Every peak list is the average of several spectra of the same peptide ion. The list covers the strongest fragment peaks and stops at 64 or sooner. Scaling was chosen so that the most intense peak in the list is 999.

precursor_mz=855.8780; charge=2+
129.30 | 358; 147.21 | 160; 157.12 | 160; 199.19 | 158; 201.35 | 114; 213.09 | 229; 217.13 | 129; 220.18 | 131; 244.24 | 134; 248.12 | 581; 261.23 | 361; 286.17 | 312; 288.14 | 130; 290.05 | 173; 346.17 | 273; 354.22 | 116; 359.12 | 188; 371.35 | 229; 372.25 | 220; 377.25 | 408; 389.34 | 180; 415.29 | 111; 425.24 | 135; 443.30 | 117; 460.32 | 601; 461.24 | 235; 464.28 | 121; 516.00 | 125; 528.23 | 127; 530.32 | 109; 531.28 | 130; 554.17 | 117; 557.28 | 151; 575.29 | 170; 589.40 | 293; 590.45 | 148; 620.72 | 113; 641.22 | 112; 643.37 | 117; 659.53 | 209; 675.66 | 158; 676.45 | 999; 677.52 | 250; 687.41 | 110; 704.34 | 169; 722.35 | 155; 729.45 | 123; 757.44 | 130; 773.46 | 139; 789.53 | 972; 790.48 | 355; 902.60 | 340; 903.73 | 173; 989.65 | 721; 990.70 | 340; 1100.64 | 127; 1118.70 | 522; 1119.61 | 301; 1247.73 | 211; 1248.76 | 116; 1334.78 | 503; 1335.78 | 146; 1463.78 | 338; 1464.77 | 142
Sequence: SC(+57.02)ESEESILSEAQNK, probability 99%
Modifications: carbamidomethylation on C2; Elemental formula: C67H111N19O31S; Calculated mass: 1709.7414 Da; Bonds covered: 13 of 14
Peak assignments:
147.21: y1
261.23: y2
389.34: y3
460.32: y4
589.40: y5
676.45: y6
789.53: y7
902.60: y8
989.65: y9
1118.70: y10
1247.73: y11
1334.78: y12
1463.78: y13
248.12: b2
377.25: b3
464.28: b4
722.35: b6
129.30: y1-H2O
244.24: y2-NH3
371.35: y3-H2O
443.30: y4-NH3
1100.64: y10-H2O
359.12: b3-H2O
575.29: b5-H2O
704.34: b6-H2O
220.18: a2
461.24: y4 iso1
590.45: y5 iso1
677.52: y6 iso1
790.48: y7 iso1
903.73: y8 iso1
990.70: y9 iso1
1119.61: y10 iso1
1248.76: y11 iso1
1335.78: y12 iso1
1464.77: y13 iso1

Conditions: Species sampled: Zea mays. MS2 fragmentation method: HCD. Fragment m/z values are accurate only to about 0.5.